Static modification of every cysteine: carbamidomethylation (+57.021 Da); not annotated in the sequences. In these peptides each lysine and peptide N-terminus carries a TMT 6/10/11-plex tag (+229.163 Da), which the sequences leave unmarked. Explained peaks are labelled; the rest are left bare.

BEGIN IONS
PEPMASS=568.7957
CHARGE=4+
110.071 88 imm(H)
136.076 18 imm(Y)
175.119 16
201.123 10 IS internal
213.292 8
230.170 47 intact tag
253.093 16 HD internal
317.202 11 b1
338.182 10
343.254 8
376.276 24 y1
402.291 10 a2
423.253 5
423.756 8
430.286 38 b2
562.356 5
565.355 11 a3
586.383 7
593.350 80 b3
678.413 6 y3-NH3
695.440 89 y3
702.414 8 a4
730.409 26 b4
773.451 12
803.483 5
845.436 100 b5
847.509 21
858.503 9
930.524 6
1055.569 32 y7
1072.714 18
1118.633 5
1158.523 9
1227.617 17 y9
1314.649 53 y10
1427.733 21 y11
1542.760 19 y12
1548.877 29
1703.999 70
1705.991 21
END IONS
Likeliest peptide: SLYHDISGDTSGDYRK (confidence 99%)
Formula: C93[13C]8H156N24[15N]2O33
Calculated mass: 2271.1537 Da
Bond coverage: 10 of 15
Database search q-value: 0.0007
Organism: Homo sapiens
Order taken from the database: G8-D9, T10-D13, Y14-R15

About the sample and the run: The biological source of the sample is Homo sapiens. Recorded for this sample: material: esophageal biopsy; multiplexed: Barrett's esophagus, paired adjacent normal and non-Barrett's control biopsies. Digestion enzyme: trypsin. Recorded on Q Exactive HF-X. Fragment peaks have been charge-reduced to 1+ wherever their charge could be determined.